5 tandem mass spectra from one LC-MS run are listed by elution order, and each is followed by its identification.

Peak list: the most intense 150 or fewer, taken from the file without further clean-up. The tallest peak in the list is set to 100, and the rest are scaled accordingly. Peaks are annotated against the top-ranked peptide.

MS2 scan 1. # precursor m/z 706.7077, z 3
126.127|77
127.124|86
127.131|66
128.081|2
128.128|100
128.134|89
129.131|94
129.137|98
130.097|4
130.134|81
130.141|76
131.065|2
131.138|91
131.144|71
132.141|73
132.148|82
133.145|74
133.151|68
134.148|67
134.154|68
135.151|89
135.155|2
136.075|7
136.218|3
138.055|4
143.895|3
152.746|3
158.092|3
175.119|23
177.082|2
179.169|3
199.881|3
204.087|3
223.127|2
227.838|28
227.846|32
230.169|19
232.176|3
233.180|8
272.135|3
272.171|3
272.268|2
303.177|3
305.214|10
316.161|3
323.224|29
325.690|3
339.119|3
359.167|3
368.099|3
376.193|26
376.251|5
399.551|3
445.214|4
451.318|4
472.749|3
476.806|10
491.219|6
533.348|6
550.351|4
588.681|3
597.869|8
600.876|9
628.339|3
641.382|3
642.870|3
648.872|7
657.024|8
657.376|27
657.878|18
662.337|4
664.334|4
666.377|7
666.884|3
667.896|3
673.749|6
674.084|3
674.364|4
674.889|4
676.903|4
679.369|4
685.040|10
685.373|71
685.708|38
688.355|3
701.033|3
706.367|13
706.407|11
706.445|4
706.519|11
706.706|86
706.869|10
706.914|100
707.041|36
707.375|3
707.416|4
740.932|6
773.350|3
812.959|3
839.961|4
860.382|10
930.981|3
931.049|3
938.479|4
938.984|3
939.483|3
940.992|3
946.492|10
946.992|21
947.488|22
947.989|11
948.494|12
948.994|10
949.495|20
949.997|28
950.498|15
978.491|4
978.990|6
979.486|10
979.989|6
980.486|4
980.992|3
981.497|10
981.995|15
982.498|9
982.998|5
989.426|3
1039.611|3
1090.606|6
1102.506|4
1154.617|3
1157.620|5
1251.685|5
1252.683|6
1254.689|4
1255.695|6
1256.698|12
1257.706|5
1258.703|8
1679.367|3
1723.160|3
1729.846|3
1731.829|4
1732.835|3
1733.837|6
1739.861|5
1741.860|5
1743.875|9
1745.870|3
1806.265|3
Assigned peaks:
| m/z | ion |
|---|---|
| 175.119 | y1 +R |
| 376.193 | y3 +SN |
| 491.219 | y4 +D |
| 476.806 | b3^2 +[+304.2071]-SK[+304.2071]Q |
| 533.348 | b4^2 +L |
| 597.869 | b5^2 +E |
| 641.382 | b6^2 +S |
| 676.903 | b7^2 +A |
| 740.932 | b8^2 +Q |
| 158.092 | y1-17 |
| 272.135 | y2-17 |
| 359.167 | y3-17 |
| 773.350 | y7-64 |
| 860.382 | y8-64 |
| 989.426 | y9-64 |
| 1102.506 | y10-64 |
| 667.896 | b7-18^2 |
| 685.373 | p-64^3 |
| 701.033 | p-17^3 |
| 706.706 | p^3 |
| 305.214 | intact tag |
| 126.127 | reporter ion |
| 127.124 | reporter ion |
| 127.131 | reporter ion |
| 128.128 | reporter ion |
| 128.134 | reporter ion |
| 129.131 | reporter ion |
| 129.137 | reporter ion |
| 130.134 | reporter ion |
| 130.141 | reporter ion |
| 131.138 | reporter ion |
| 131.144 | reporter ion |
| 132.141 | reporter ion |
| 132.148 | reporter ion |
| 133.145 | reporter ion |
| 133.151 | reporter ion |
| 134.148 | reporter ion |
| 134.154 | reporter ion |
| 135.151 | reporter ion |
| 135.155 | reporter ion |
| 685.708 | p-64^3 13C |
| 707.041 | p^3 13C |
| 707.375 | p^3 13C2 |
Peptide call: [+304.2071]-SK[+304.2071]QLESAQM[+15.9949]DSNR
Estimated probability: 90%

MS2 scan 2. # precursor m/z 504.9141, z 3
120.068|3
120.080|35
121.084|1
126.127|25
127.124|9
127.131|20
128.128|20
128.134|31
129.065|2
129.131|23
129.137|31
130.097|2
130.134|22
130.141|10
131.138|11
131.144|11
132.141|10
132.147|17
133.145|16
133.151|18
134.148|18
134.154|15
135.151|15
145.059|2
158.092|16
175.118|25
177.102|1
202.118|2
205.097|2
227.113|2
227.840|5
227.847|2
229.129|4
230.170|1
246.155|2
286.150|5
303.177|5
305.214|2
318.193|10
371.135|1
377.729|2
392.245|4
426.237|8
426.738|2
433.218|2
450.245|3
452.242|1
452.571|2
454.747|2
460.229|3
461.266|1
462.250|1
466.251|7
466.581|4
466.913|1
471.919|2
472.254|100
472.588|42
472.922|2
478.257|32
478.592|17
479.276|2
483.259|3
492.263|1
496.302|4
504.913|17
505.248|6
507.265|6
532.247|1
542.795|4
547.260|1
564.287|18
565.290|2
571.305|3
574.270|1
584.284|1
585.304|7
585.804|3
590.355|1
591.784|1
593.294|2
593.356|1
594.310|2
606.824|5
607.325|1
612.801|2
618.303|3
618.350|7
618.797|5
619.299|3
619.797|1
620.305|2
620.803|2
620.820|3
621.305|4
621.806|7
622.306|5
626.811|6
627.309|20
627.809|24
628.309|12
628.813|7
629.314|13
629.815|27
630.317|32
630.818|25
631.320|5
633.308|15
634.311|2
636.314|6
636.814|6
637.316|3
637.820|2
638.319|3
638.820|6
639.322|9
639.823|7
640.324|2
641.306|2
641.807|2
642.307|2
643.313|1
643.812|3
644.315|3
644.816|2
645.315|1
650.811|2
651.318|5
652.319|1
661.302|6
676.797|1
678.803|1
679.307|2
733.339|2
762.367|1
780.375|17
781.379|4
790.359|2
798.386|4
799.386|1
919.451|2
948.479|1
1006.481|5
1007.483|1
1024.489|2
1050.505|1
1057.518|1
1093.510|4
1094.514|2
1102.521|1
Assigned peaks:
| m/z | ion |
|---|---|
| 175.118 | y1 +R |
| 246.155 | y2 +A |
| 303.177 | y3 +G |
| 450.245 | y4 +F |
| 507.265 | y5 +G |
| 564.287 | y6 +G |
| 392.245 | b1 +[+304.2071]-S |
| 479.276 | b2 +S |
| 318.193 | b3^2 +R |
| 532.247 | b7^2 |
| 158.092 | y1-17 |
| 229.129 | y2-17 |
| 286.150 | y3-17 |
| 433.218 | y4-17 |
| 547.260 | y6-17 |
| 633.308 | y7-98 |
| 780.375 | y8-98 |
| 461.266 | b2-18 |
| 618.350 | b3-17 |
| 426.237 | b5-98^2 |
| 454.747 | b6-98^2 |
| 483.259 | b7-98^2 |
| 585.304 | b9-98^2 |
| 620.820 | b10-98^2 |
| 661.302 | b10-17^2 |
| 472.254 | p-98^3 |
| 504.913 | p^3 |
| 129.065 | int. GA |
| 177.102 | int. GF-28 |
| 205.097 | int. GF |
| 120.080 | immonium F |
| 305.214 | intact tag |
| 126.127 | reporter ion |
| 127.124 | reporter ion |
| 127.131 | reporter ion |
| 128.128 | reporter ion |
| 128.134 | reporter ion |
| 129.131 | reporter ion |
| 129.137 | reporter ion |
| 130.134 | reporter ion |
| 130.141 | reporter ion |
| 131.138 | reporter ion |
| 131.144 | reporter ion |
| 132.141 | reporter ion |
| 132.147 | reporter ion |
| 133.145 | reporter ion |
| 133.151 | reporter ion |
| 134.148 | reporter ion |
| 134.154 | reporter ion |
| 135.151 | reporter ion |
| 121.084 | immonium F 13C |
| 426.738 | b5-98^2 13C |
| 472.588 | p-98^3 13C |
| 472.922 | p-98^3 13C2 |
| 505.248 | p^3 13C |
| 565.290 | y6 13C |
| 585.804 | b9-98^2 13C |
| 634.311 | y7-98 13C |
| 781.379 | y8-98 13C |
Peptide call: [+304.2071]-SSRFS[+79.9663]GGFGAR
Estimated probability: 98%

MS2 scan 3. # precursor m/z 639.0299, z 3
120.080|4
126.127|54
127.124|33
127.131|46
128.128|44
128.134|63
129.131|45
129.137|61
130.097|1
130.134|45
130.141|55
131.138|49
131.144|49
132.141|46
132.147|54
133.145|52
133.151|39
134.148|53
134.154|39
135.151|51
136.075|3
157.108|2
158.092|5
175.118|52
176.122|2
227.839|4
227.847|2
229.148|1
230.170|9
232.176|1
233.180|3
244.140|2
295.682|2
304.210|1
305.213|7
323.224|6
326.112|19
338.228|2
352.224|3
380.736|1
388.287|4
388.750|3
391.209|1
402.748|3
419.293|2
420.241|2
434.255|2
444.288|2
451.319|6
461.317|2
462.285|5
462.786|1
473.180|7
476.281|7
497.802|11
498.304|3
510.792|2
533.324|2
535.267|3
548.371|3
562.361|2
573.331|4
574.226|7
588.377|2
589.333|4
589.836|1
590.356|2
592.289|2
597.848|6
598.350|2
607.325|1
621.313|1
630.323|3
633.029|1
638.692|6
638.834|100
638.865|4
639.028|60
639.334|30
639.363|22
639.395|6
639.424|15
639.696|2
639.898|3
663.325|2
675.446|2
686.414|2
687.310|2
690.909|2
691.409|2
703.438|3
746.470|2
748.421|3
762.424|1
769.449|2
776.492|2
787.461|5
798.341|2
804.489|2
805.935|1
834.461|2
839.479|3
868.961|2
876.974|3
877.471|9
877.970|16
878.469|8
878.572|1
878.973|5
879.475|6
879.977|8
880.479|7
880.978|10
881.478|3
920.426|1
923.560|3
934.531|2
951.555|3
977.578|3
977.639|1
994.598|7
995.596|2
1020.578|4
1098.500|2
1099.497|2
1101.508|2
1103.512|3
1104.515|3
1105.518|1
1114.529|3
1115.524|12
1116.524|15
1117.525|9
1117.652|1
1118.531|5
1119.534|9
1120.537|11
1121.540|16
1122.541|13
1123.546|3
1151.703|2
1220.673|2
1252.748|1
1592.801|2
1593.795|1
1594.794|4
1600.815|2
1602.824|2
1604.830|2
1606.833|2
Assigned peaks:
| m/z | ion |
|---|---|
| 175.118 | y1 +R |
| 304.210 | y2^2 +K[+304.2071] |
| 878.572 | y5 +SAL |
| 977.639 | y6 +V |
| 1151.703 | y8 +SS |
| 1252.748 | y9 +T |
| 690.909 | y11^2 +GA |
| 748.421 | y12^2 +D |
| 420.241 | b1 +[+304.2071]-D |
| 535.267 | b2 +D |
| 592.289 | b3 +G |
| 663.325 | b4 +A |
| 157.108 | y1-18 |
| 158.092 | y1-17 |
| 920.426 | b7-18 |
| 633.029 | p-18^3 |
| 639.028 | p^3 |
| 305.213 | intact tag |
| 126.127 | reporter ion |
| 127.124 | reporter ion |
| 127.131 | reporter ion |
| 128.128 | reporter ion |
| 128.134 | reporter ion |
| 129.131 | reporter ion |
| 129.137 | reporter ion |
| 130.134 | reporter ion |
| 130.141 | reporter ion |
| 131.138 | reporter ion |
| 131.144 | reporter ion |
| 132.141 | reporter ion |
| 132.147 | reporter ion |
| 133.145 | reporter ion |
| 133.151 | reporter ion |
| 134.148 | reporter ion |
| 134.154 | reporter ion |
| 135.151 | reporter ion |
| 176.122 | y1 13C |
| 639.363 | p^3 13C |
| 639.696 | p^3 13C2 |
| 691.409 | y11^2 13C |
Peptide call: [+304.2071]-DDGATSSVSALK[+304.2071]R
Estimated probability: 99%

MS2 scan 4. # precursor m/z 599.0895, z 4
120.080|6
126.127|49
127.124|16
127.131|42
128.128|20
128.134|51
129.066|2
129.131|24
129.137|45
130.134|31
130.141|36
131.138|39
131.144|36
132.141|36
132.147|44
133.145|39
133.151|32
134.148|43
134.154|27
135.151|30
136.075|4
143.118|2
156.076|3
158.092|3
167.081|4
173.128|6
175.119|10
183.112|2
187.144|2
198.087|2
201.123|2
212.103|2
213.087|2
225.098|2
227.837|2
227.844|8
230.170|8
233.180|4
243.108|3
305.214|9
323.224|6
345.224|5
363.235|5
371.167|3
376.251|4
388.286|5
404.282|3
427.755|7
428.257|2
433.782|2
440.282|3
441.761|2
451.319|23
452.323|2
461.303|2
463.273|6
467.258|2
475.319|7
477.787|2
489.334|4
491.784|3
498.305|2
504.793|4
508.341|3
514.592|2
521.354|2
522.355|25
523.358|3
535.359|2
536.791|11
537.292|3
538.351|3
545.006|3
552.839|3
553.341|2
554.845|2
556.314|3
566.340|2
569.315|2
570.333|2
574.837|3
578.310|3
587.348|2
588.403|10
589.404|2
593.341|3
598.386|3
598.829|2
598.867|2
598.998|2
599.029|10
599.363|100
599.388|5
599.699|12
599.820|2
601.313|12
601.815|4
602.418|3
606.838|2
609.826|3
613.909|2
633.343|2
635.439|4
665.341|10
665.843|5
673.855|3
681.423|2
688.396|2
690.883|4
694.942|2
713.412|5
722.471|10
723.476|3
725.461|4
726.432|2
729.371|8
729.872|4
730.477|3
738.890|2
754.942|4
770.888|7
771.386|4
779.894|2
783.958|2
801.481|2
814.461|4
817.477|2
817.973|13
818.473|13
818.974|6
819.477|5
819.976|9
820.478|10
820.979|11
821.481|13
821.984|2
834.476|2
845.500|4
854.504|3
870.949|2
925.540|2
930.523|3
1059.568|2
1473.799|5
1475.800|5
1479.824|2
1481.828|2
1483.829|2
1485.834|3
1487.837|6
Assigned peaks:
| m/z | ion |
|---|---|
| 451.319 | y1 +K[+304.2071] |
| 522.355 | y2 +A |
| 635.439 | y3 +I |
| 722.471 | y4 +S |
| 404.282 | b1 +[+304.2071]-V |
| 475.319 | b2 +A |
| 588.403 | b3 +I |
| 725.461 | b4 +H |
| 363.235 | b4^2 |
| 854.504 | b5 +E |
| 427.755 | b5^2 |
| 925.540 | b6 +A |
| 463.273 | b6^2 |
| 536.791 | b7^2 +M[+15.9949] |
| 601.313 | b8^2 +E |
| 665.341 | b9^2 +Q |
| 729.371 | b10^2 +Q |
| 779.894 | b11^2 +T |
| 770.888 | b11-18^2 |
| 870.949 | b13-18^2 |
| 305.214 | intact tag |
| 126.127 | reporter ion |
| 127.124 | reporter ion |
| 127.131 | reporter ion |
| 128.128 | reporter ion |
| 128.134 | reporter ion |
| 129.131 | reporter ion |
| 129.137 | reporter ion |
| 130.134 | reporter ion |
| 130.141 | reporter ion |
| 131.138 | reporter ion |
| 131.144 | reporter ion |
| 132.141 | reporter ion |
| 132.147 | reporter ion |
| 133.145 | reporter ion |
| 133.151 | reporter ion |
| 134.148 | reporter ion |
| 134.154 | reporter ion |
| 135.151 | reporter ion |
| 428.257 | b5^2 13C |
| 452.323 | y1 13C |
| 523.358 | y2 13C |
| 537.292 | b7^2 13C |
| 589.404 | b3 13C |
| 601.815 | b8^2 13C |
| 665.843 | b9^2 13C |
| 723.476 | y4 13C |
| 729.872 | b10^2 13C |
| 771.386 | b11-18^2 13C |
Peptide call: [+304.2071]-VAIHEAM[+15.9949]EQQTISIAK[+304.2071]
Estimated probability: 99%
Probable second peptide in the scan: [+304.2071]-K[+304.2071]EELTLEGIR/3 at m/z 599.36, with y1 175.119, y3 345.224, y5 587.348, y6 688.396, y7 801.481, y8 930.523, y9 1059.568

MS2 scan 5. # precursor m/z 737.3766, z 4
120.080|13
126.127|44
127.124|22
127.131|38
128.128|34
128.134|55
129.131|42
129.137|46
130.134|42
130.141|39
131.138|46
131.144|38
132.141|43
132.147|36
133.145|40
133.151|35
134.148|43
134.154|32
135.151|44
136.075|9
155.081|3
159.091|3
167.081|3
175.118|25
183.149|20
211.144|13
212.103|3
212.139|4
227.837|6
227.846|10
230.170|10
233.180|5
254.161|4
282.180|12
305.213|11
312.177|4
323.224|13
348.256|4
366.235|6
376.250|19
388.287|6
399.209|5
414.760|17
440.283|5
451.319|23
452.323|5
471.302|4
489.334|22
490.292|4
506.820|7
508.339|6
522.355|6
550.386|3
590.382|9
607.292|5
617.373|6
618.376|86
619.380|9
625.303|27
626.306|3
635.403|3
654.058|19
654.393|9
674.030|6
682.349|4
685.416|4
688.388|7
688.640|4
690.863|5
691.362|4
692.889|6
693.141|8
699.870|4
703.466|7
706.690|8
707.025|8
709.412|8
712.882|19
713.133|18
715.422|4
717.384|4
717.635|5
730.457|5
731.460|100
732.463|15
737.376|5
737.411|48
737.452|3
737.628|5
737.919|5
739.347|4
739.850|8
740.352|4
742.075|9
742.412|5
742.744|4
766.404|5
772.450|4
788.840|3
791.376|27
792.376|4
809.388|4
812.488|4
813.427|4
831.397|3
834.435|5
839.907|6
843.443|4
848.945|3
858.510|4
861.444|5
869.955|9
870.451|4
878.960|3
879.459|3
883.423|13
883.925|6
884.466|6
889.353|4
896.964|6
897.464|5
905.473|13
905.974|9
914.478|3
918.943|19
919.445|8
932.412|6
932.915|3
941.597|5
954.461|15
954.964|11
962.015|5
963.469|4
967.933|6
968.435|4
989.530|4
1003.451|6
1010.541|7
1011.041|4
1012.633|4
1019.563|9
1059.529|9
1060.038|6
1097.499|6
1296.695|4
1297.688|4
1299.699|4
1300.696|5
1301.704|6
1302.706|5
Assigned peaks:
| m/z | ion |
|---|---|
| 175.118 | y1 +R |
| 312.177 | y2 +H |
| 399.209 | y3 +S |
| 625.303 | y5 +PE |
| 889.353 | y7 +PS[+79.9663] |
| 788.840 | y12^2 |
| 932.412 | y15^2 +SSI |
| 967.933 | y16^2 +A |
| 1003.451 | y17^2 +A |
| 739.347 | y19^3 +PL |
| 376.250 | b1 +[+304.2071]-A |
| 489.334 | b2 +L |
| 618.376 | b3 +E |
| 731.460 | b4 +L |
| 941.597 | b6 +PL |
| 1012.633 | b7 +A |
| 812.488 | b13^2 |
| 607.292 | y5-18 |
| 791.376 | y7-98 |
| 739.850 | y12-98^2 |
| 839.907 | y14-98^2 |
| 883.423 | y15-98^2 |
| 918.943 | y16-98^2 |
| 954.461 | y17-98^2 |
| 1059.529 | y19-98^2 |
| 348.256 | a1 |
| 590.382 | a3 |
| 703.466 | a4 |
| 712.882 | p-98^4 |
| 737.376 | p^4 |
| 183.149 | int. LP-28 |
| 211.144 | int. LP |
| 254.161 | int. PR |
| 282.180 | int. PLA |
| 305.213 | intact tag |
| 126.127 | reporter ion |
| 127.124 | reporter ion |
| 127.131 | reporter ion |
| 128.128 | reporter ion |
| 128.134 | reporter ion |
| 129.131 | reporter ion |
| 129.137 | reporter ion |
| 130.134 | reporter ion |
| 130.141 | reporter ion |
| 131.138 | reporter ion |
| 131.144 | reporter ion |
| 132.141 | reporter ion |
| 132.147 | reporter ion |
| 133.145 | reporter ion |
| 133.151 | reporter ion |
| 134.148 | reporter ion |
| 134.154 | reporter ion |
| 135.151 | reporter ion |
| 619.380 | b3 13C |
| 626.306 | y5 13C |
| 713.133 | p-98^4 13C |
| 732.463 | b4 13C |
| 737.628 | p^4 13C |
| 740.352 | y12-98^2 13C |
| 792.376 | y7-98 13C |
| 883.925 | y15-98^2 13C |
| 919.445 | y16-98^2 13C |
| 932.915 | y15^2 13C |
| 954.964 | y17-98^2 13C |
| 968.435 | y16^2 13C |
| 1060.038 | y19-98^2 13C |
Peptide call: [+304.2071]-ALELPLAASSIPRPRT[+79.9663]PS[+79.9663]PESHR
Estimated probability: 90%

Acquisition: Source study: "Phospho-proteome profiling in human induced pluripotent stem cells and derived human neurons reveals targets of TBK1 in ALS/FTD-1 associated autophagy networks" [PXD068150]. Sample origin: Homo sapiens. Sample conditions: method: TMTpro 18-plex, Orbitrap HCD MS2. Digestion protease: trypsin. Fragmentation: HCD.